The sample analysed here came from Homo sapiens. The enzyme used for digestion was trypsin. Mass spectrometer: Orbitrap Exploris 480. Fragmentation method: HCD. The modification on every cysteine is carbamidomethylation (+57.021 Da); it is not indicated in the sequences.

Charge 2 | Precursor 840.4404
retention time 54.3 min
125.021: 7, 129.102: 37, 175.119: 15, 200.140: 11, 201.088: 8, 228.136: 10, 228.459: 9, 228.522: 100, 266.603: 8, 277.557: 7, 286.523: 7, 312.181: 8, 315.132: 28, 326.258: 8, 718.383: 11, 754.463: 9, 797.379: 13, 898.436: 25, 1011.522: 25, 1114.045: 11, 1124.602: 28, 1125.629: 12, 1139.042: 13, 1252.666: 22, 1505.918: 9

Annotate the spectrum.
175.12 (y(1)), 312.18 (y(2)), 797.38 (y(6)), 898.44 (y(7)), 1011.52 (y(8)), 1124.60 (y(9)), 1252.67 (y(10)), 201.09 (b(2)), 315.13 (b(3))

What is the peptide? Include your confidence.
AENLQLLTENELHR
Assignment confidence: firm, 99%

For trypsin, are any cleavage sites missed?
It has none.

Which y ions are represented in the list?
y1, y2, y6, y7, y8, y9 and y10.